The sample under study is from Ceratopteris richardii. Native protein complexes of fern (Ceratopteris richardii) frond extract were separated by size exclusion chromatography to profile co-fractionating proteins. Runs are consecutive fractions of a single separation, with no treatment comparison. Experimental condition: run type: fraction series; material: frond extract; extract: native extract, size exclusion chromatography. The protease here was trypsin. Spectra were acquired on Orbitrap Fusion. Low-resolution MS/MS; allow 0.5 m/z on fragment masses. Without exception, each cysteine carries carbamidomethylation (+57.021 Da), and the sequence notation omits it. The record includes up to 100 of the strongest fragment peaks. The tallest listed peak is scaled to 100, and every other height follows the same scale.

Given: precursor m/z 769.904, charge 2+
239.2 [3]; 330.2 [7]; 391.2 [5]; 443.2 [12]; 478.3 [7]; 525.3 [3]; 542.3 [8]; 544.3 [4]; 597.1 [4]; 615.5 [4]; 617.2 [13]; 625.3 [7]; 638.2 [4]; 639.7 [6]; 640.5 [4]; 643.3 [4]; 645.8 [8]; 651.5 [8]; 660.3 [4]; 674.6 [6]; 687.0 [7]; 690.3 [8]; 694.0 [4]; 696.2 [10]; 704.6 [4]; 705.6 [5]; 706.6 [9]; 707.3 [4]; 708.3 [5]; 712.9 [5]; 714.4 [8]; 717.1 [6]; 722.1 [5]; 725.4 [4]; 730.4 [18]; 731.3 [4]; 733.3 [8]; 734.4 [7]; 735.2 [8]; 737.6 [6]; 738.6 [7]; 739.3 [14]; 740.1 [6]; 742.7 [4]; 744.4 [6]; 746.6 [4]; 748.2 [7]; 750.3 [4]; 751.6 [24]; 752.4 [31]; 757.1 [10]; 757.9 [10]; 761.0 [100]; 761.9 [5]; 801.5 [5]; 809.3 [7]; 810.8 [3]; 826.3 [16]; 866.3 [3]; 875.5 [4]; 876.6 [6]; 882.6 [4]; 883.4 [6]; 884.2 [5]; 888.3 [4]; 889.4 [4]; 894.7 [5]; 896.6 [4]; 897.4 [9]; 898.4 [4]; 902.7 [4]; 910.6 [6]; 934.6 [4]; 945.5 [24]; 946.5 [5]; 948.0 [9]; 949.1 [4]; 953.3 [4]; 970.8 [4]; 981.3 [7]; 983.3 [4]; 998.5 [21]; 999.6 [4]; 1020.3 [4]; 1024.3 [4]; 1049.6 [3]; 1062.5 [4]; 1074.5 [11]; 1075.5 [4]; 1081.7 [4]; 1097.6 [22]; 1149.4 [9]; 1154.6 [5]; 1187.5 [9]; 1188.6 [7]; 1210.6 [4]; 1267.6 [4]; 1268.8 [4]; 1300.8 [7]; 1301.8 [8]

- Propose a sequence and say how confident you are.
  1. HTLLEGGSVMEIPR, 0.99

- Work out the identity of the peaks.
  prec-H2O^2 at 761.0, y9 at 945.5, y10 at 1074.5, y11 at 1187.5, b6 at 651.5, b7-H2O at 690.3, y12 at 1300.8, y11 iso1 at 1188.6, y6 at 744.4, b11 at 1154.6, b7 at 708.3, y9 iso1 at 946.5, y10 iso1 at 1075.5, b12 at 1267.6, b12 iso1 at 1268.8, b2 at 239.2